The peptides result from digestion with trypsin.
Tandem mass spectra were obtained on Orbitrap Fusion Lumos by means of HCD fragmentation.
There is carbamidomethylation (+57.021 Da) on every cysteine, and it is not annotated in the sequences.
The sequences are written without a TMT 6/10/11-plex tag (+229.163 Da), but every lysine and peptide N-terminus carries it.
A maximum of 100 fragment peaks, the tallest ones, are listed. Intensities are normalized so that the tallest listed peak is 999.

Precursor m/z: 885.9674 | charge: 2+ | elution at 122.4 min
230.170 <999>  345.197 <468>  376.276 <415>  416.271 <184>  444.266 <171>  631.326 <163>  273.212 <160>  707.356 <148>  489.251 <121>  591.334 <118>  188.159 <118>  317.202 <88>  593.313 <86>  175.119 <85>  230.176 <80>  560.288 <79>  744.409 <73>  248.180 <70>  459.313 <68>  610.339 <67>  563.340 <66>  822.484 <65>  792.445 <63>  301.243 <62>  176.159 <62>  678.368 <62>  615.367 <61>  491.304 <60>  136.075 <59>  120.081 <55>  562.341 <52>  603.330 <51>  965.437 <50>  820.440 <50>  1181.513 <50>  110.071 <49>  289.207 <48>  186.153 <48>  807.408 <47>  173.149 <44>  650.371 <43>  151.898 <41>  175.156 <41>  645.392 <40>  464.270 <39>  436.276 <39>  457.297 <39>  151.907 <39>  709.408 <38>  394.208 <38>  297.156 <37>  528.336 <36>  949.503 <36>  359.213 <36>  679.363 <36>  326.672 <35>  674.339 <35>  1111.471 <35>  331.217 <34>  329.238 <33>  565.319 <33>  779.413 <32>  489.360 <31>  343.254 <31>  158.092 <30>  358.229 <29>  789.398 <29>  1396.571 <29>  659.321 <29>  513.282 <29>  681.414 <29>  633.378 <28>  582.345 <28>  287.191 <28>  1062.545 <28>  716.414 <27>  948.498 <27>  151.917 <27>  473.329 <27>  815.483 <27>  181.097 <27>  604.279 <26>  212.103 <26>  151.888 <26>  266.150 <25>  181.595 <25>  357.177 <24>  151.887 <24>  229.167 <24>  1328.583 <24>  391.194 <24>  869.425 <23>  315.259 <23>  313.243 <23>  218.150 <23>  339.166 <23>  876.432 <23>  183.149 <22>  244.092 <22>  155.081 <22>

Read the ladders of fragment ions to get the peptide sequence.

The precursor ion (m/z 885.9674, charge 2+) has a neutral mass of 1769.920 Da.

Starting from a proton (1.007), the b series reads from the N-terminus:
b1 317.202: +316.195 = S with the terminal +229.16
b2 464.270: +147.068 = F
b3 593.313: +129.043 = E
b4 707.356: +114.043 = N
b5 820.440: +113.084 = L/I
b6 948.498: +128.058 = Q
b7 1062.545: +114.047 = N
From: last b ion; to: whole peptide (MH+ - H2O); difference: 690.37 = a gap, left open

From these steps alone: SFENLQN(690.37 Da). L = Leu or Ile.

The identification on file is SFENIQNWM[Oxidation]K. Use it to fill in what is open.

WM[Oxidation]K[TMT6plex] accounts for the 690.37 gap (calc. 690.373).
Calculated mass 1769.918 Da; observed 1769.920 Da.

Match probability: 0.99
Fragment assignments:
* 120.081 = immonium F
* 230.170 = whole tag
* 289.207 = a(1)
* 317.202 = b(1)
* 376.276 = y(1)
* 436.276 = a(2)
* 459.313 = y(2)-CH4SO
* 464.270 = b(2)
* 565.319 = a(3)
* 593.313 = b(3)
* 645.392 = y(3)-CH4SO
* 679.363 = a(4)
* 707.356 = b(4)
* 792.445 = a(5)
* 820.440 = b(5)
* 948.498 = b(6)
* 1062.545 = b(7)